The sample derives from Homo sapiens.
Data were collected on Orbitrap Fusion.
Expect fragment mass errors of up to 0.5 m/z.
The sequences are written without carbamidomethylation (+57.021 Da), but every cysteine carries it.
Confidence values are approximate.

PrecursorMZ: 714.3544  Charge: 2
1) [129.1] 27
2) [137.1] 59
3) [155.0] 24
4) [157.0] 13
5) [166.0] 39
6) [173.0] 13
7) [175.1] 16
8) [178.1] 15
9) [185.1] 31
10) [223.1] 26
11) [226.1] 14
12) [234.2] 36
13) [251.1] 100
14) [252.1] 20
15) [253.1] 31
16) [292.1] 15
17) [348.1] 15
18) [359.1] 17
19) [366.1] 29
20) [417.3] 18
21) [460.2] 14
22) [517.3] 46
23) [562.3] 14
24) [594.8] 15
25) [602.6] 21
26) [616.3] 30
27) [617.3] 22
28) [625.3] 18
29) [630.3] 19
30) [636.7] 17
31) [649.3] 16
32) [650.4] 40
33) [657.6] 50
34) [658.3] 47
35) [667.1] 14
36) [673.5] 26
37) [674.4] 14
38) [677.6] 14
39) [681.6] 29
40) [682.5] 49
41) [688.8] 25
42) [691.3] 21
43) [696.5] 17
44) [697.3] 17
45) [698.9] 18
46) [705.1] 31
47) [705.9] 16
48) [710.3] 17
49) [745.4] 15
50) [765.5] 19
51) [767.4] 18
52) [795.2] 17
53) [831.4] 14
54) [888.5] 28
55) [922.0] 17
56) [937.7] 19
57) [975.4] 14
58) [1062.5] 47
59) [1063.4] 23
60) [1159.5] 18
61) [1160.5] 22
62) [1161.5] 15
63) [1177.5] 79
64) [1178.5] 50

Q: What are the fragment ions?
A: {"y1 +K[Label:13C(6)15N(2)]": 155.0, "y3 +GF": 359.1, "y4 +T": 460.2, "y5 +G": 517.3, "y6 +V": 616.3, "y8 +SQ": 831.4, "y9 +G": 888.5, "y10 +S": 975.4, "y11 +S": 1062.5, "y12 +D": 1177.5, "y13²⁺ +H": 657.6, "b2 +LH": 251.1, "b3 +D": 366.1, "y1-H2O": 137.1, "y12-H2O": 1159.5, "y12-NH3": 1160.5, "b3-H2O": 348.1, "a2": 223.1, "precursor-H2O²⁺": 705.1, "y11 13C": 1063.4, "y12-NH3 13C": 1161.5, "y12 13C": 1178.5}

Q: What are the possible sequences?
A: {"LHDSSGSQVGTGFK[Label:13C(6)15N(2)]": 0.99}

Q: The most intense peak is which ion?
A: At m/z 251.1 the ion is b2, which denotes the first 2 residues (LH), charge 1+.